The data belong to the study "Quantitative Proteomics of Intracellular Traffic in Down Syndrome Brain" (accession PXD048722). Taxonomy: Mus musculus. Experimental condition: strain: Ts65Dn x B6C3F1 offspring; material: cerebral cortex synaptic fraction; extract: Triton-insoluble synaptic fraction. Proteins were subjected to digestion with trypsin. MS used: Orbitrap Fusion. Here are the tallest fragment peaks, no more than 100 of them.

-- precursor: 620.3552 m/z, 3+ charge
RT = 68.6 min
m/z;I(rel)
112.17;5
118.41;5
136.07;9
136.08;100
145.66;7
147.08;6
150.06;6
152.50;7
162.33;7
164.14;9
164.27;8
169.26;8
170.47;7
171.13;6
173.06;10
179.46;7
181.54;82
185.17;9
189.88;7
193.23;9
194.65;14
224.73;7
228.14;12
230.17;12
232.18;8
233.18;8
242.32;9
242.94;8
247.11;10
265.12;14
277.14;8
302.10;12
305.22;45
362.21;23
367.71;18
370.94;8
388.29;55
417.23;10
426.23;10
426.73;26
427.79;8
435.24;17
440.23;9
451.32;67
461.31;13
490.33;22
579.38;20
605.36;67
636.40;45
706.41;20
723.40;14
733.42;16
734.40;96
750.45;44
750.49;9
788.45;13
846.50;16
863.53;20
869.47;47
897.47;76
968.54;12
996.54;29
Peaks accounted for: 451.32 (y1) | 579.38 (y2) | 636.40 (y3) | 750.45 (y4) | 863.53 (y5) | 490.33 (b2) | 605.36 (b3) | 734.40 (b4) | 367.71 (b4 2+) | 897.47 (b5) | 996.54 (b6) | 733.42 (y4-NH3) | 846.50 (y5-NH3) | 440.23 (b5-H2O 2+) | 706.41 (a4) | 869.47 (a5) | 968.54 (a6) | 173.06 (int(GD)) | 228.14 (int(IN)) | 302.10 (int(GDE)) | 136.08 (Y immonium) | 305.22 (tag ion)
Putative peptide: K(tmtpro)GDEYVINGQK(tmtpro) (prob. 0.98)
Modified residues: a TMTpro tag on K1 and a TMTpro tag on K11
Chemical formula: C70[13C]14H137N17[15N]4O25
Monoisotopic mass: 1858.0446 Da
Bonds covered: 9 of 10
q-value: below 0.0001
Protein: Medium-chain specific acyl-CoA dehydrogenase, mitochondrial (Acadm, P45952)
Position in protein: 179-189
Observed mass: 1858.044 Da
Order taken from the database: K1-G2